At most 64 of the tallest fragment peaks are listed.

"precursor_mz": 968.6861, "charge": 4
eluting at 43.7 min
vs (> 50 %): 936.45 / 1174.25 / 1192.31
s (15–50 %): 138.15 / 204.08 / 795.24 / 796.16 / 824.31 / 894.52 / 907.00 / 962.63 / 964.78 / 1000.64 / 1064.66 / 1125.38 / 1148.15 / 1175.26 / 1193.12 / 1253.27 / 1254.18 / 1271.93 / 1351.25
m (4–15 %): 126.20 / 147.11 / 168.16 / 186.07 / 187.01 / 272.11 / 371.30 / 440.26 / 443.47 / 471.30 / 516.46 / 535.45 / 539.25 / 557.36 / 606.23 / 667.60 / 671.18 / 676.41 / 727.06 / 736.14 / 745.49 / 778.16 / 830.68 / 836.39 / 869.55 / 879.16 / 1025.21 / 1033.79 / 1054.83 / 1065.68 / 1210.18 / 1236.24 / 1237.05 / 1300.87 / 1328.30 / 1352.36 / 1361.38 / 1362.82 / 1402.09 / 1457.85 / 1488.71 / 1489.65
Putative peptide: GEKGQNGEDLSTGGASPSAEGEPMSESLVQPGHDSEATK picked at isotope +1
Certainty: possible, 55%
Not ruled out: something unlisted (possible, 45%)
Peak annotations: 147.11 y1 | 471.30 y9++ | 671.18 b7 | 795.24 y23+++ | 824.31 y24+++ | 907.00 y17++ | 936.45 b20++ | 1064.66 y20++ | 1192.31 y23++ | 1271.93 y38+++ | 1328.30 y27++ | 1402.09 b29++ | 1488.71 b16 | 1489.65 b16 isotope

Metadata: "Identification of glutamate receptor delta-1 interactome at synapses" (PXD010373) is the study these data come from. Source species: Mus musculus. Digestion was done with trypsin. Fragment spectra were generated by HCD and measured on Orbitrap Fusion Lumos. Low-resolution MS/MS; allow 0.5 m/z on fragment masses.